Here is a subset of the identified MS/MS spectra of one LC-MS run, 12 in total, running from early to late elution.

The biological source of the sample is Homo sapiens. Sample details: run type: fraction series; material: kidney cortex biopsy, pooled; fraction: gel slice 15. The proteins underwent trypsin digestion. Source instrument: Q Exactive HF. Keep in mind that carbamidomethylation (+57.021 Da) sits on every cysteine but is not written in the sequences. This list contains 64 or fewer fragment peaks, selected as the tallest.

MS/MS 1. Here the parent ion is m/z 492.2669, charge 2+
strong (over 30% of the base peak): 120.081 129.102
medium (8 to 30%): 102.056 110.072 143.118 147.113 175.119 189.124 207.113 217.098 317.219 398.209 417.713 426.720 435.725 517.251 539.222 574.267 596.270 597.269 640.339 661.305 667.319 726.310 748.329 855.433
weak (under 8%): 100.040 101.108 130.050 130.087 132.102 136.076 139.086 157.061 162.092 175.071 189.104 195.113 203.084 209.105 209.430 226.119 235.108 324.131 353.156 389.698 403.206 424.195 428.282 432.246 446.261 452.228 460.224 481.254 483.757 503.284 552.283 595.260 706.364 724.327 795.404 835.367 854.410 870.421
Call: KSQHADKGL
How sure: very strong, 99%
Molecular formula: C41H70N14O14
Share of listed intensity explained: 26%
From protein: Thioredoxin-related transmembrane protein 4 (TMX4, Q9H1E5)
Observed mass: 982.519 Da
Stretches of unproven order: S2-Q3
What each peak is: a1 = 101.108; imm. H = 110.072; y1 = 132.102; y2 = 189.124; y3 = 317.219; int(HAD) = 324.131; int(SQH) = 353.156; b7-NH3^2 = 389.698; b7^2 = 398.209; b8-H2O^2 = 417.713; int(SQHA) = 424.195; b8^2 = 426.720; y4 = 432.246; int(HADK) = 452.228; b4 = 481.254; parent-NH3^2 = 483.757; y5 = 503.284; b5 = 552.283; y6 = 640.339; b6 = 667.319; b7 = 795.404; y8 = 855.433

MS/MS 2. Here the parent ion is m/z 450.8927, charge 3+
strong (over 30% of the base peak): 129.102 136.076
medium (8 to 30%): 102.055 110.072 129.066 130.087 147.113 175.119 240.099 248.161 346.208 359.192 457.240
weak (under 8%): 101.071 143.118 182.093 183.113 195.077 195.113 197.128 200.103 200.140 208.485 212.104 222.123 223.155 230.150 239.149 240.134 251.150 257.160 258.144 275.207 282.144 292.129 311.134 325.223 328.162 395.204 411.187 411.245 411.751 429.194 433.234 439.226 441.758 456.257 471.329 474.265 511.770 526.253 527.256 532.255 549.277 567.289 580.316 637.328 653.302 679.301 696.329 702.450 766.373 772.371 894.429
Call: EQAKQEYQAQK
How sure: very strong, 99%
Molecular formula: C57H91N17O21
Share of listed intensity explained: 61%
From protein: Small ribosomal subunit protein mS27 (MRPS27, Q92552)
Observed mass: 1349.656 Da
Stretches of unproven order: E1-A3, A9-Q10
What each peak is: imm. Q = 101.071; a1 = 102.055; y1-H2O = 129.102; y1-NH3 = 130.087; imm. Y = 136.076; y1 = 147.113; b2-H2O = 240.099; y2-H2O = 257.160; y2-NH3 = 258.144; b3-H2O = 311.134; int(QAQ) = 328.162; y3 = 346.208; b4-H2O = 439.226; y4-H2O = 456.257; b4 = 457.240; y4 = 474.265; y8^2 = 511.770; b5-H2O = 567.289; y5 = 637.328; b6-H2O = 696.329; y6 = 766.373; y7 = 894.429

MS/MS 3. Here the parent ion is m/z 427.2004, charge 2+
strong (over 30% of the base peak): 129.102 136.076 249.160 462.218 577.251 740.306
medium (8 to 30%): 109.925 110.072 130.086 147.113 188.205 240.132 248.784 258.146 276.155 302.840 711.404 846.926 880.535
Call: IYDGEEK
How sure: very strong, 99%
Molecular formula: C37H56N8O15
Share of listed intensity explained: 83%
From protein: Vacuolar protein-sorting-associated protein 36 (VPS36, Q86VN1)
Observed mass: 852.386 Da
Stretches of unproven order: G4-E5
What each peak is: y1-H2O = 129.102; y1-NH3 = 130.086; imm. Y = 136.076; y1 = 147.113; a2 = 249.160; y2-H2O = 258.146; y2 = 276.155; y4 = 462.218; y5 = 577.251; y6 = 740.306

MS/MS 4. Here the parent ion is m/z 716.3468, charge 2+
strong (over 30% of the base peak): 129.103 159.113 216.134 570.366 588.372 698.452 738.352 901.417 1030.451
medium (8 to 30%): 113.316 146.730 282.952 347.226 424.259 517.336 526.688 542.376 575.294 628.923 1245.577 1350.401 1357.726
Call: SVSKEYYNQTGR
How sure: strong, 90%
Molecular formula: C61H94N18O22
Share of listed intensity explained: 51%
From protein: Actin-related protein 10 (ACTR10, Q9NZ32)
Observed mass: 1430.679 Da
Stretches of unproven order: S1-V2, S3-K4, N8-R12
What each peak is: a2 = 159.113; int(SK) = 216.134; y5 = 575.294; y6 = 738.352; y7 = 901.417; y8 = 1030.451; y10 = 1245.577

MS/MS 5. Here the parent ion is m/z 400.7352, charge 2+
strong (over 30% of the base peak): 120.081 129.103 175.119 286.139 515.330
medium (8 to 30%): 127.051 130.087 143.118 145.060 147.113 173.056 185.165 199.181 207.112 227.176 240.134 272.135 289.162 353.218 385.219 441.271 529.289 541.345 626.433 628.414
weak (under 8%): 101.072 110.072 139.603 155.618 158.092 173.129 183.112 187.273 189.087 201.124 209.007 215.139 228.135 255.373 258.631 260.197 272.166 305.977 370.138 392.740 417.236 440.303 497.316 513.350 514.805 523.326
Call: GDLLLNR
How sure: strong, 90%
Molecular formula: C34H61N11O11
Share of listed intensity explained: 45%
From protein: 26S proteasome non-ATPase regulatory subunit 6 (PSMD6, Q15008)
Observed mass: 799.456 Da
Stretches of unproven order: G1-D2
What each peak is: a2 = 145.060; y1-NH3 = 158.092; b2 = 173.056; y1 = 175.119; int(LL-CO) = 199.181; int(LL) = 227.176; int(LN) = 228.135; y2-NH3 = 272.135; b3 = 286.139; y2 = 289.162; y3-NH3 = 385.219; y4-H2O = 497.316; y4 = 515.330; y5 = 628.414

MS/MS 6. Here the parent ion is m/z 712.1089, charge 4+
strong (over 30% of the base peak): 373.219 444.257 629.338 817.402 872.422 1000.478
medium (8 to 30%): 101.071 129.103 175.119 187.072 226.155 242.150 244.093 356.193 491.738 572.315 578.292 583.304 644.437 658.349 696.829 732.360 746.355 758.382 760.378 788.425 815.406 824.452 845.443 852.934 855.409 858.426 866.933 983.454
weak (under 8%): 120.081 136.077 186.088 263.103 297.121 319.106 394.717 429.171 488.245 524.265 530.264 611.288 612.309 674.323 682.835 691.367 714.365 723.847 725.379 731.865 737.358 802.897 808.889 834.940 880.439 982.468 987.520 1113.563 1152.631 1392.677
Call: AGIPKEEVKEAYM(+15.99)GNVLQGGEGQAPTR
How sure: very strong, 99%
Molecular formula: C121H197N35O42S
Share of listed intensity explained: 74%
From protein: Acetyl-CoA acetyltransferase, mitochondrial (ACAT1, P24752)
Observed mass: 2844.406 Da
Stretches of unproven order: A1-I3, P4-E7, K9-A11, P25-T26
What each peak is: a2 = 101.071; imm. Y = 136.077; y1 = 175.119; int(QG) = 186.088; int(GE) = 187.072; int(PK) = 226.155; b3 = 242.150; int(GGE) = 244.093; int(M(+15.99)GN) = 319.106; y3-NH3 = 356.193; y3 = 373.219; y4 = 444.257; b13^3 = 488.245; y10-H2O^2 = 491.738; y5 = 572.315; b16^3 = 578.292; y6-NH3 = 612.309; y6 = 629.338; b12^2 = 658.349; b7 = 725.379; b13^2 = 731.865; y7 = 758.382; b14^2 = 760.378; b15-NH3^2 = 808.889; y8 = 815.406; b15^2 = 817.402; b8 = 824.452; b16-NH3^2 = 858.426; b16^2 = 866.933; y9 = 872.422; y10-H2O = 982.468; y10-NH3 = 983.454; y10 = 1000.478; y11 = 1113.563; b11 = 1152.631

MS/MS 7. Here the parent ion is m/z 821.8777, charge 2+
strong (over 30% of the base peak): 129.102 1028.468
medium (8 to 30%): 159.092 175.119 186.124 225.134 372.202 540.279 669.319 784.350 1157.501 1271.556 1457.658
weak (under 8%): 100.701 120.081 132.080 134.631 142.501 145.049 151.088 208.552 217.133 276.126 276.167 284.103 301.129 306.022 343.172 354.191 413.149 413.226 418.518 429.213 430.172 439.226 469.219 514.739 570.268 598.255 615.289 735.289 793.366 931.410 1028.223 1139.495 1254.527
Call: GKWNEPFDETYTR
How sure: very strong, 99%
Molecular formula: C74H103N19O24
Share of listed intensity explained: 74%
From protein: Serpin B9 (SERPINB9, P50453)
Observed mass: 1641.741 Da
Stretches of unproven order: none
What each peak is: imm. F = 120.081; imm. W = 159.092; y1 = 175.119; b2 = 186.124; y2 = 276.167; int(WN) = 301.129; b3-H2O = 354.191; b3 = 372.202; int(WNE) = 430.172; y3 = 439.226; b4-NH3 = 469.219; y8^2 = 514.739; y4 = 540.279; b5-NH3 = 598.255; b5 = 615.289; y5 = 669.319; y6 = 784.350; y12^2 = 793.366; y7 = 931.410; y8 = 1028.468; y9-H2O = 1139.495; y9 = 1157.501; y10-NH3 = 1254.527; y10 = 1271.556

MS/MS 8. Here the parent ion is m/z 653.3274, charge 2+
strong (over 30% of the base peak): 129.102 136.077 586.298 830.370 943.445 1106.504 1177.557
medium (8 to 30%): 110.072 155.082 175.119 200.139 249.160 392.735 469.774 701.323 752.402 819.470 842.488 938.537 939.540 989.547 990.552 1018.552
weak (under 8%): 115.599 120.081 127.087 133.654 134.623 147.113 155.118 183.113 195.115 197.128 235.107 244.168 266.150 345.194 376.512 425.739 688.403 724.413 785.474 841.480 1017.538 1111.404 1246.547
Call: KAYLEDFYTR
How sure: very strong, 99%
Molecular formula: C61H88N14O18
Share of listed intensity explained: 46%
From protein: Peroxisomal sarcosine oxidase (PIPOX, Q9P0Z9)
Observed mass: 1304.640 Da
Stretches of unproven order: F7-T9
What each peak is: imm. F = 120.081; imm. Y = 136.077; y1 = 175.119; b2-NH3 = 183.113; b2 = 200.139; int(AY) = 235.107; b3-H2O = 345.194; y4 = 586.298; y5 = 701.323; y6 = 830.370; y7 = 943.445; y8 = 1106.504; y9 = 1177.557

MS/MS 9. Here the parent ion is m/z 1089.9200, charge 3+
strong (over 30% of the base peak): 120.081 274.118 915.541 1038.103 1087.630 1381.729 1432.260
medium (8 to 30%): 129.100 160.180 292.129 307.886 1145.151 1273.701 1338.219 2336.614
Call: GSFITSEEQDVSPRPAPLLLNTPAIPSFKR
How sure: strong, 90%
Molecular formula: C147H235N39O45
Share of listed intensity explained: 88%
From protein: Alpha-methylacyl-CoA racemase (AMACR, Q9UHK6)
Observed mass: 3266.738 Da
Stretches of unproven order: G1-F3, E8-Q9, S12-T22, P23-R30
What each peak is: imm. F = 120.081; b3-H2O = 274.118; b3 = 292.129; y8 = 915.541; y19^2 = 1038.103; y20^2 = 1087.630; y21^2 = 1145.151; y23^2 = 1273.701; y24^2 = 1338.219; y25^2 = 1381.729; y26^2 = 1432.260

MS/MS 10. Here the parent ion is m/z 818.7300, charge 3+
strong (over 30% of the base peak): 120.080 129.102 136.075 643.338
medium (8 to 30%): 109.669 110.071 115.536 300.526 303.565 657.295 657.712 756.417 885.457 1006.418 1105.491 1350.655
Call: HGGELYFSDVYTSLELPEEIR
How sure: strong, 90%
Molecular formula: C111H164N26O37
Share of listed intensity explained: 75%
From protein: Arsenite methyltransferase (AS3MT, Q9HBK9)
Observed mass: 2453.168 Da
Stretches of unproven order: H1-Y6, F7-D9, Y11-L14, P17-R21
What each peak is: imm. H = 110.071; imm. F = 120.080; imm. Y = 136.075; y5 = 643.338; b6 = 657.295; y6 = 756.417; y7 = 885.457; b9 = 1006.418; b10 = 1105.491

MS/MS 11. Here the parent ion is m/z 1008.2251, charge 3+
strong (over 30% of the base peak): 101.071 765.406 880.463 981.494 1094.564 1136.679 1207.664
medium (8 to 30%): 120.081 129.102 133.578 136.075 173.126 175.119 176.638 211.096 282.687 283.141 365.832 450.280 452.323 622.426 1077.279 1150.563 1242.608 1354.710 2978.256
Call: SLQSVGLKPIIPQGSYFLITDISDFKR
How sure: strong, 90%
Molecular formula: C140H224N34O40
Share of listed intensity explained: 61%
From protein: Kynurenine--oxoglutarate transaminase 1 (KYAT1, Q16773)
Observed mass: 3021.653 Da
Stretches of unproven order: S1-Y16, D21-D24, F25-K26
What each peak is: imm. Q = 101.071; imm. F = 120.081; imm. Y = 136.075; a2 = 173.126; y1 = 175.119; int(PQG) = 283.141; y3 = 450.280; int(LKPI) = 452.323; y7 = 880.463; y8 = 981.494; y9 = 1094.564; y10 = 1207.664; y11 = 1354.710

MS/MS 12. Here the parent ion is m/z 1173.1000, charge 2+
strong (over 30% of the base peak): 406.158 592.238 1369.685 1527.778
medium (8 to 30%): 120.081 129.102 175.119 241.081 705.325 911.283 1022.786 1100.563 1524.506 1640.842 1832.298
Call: (+42.01)-SEFWLISAPGDKENLQALER
How sure: strong, 90%
Molecular formula: C105H161N27O34
Share of listed intensity explained: 83%
From protein: V-type proton ATPase subunit C 2 (ATP6V1C2, Q8NEY4)
Observed mass: 2344.185 Da
Stretches of unproven order: S1-F3, S7-A8, P9-E19
What each peak is: imm. F = 120.081; y1 = 175.119; b2-H2O = 241.081; b3 = 406.158; b4 = 592.238; b5 = 705.325; y12 = 1369.685; y14 = 1527.778; y15 = 1640.842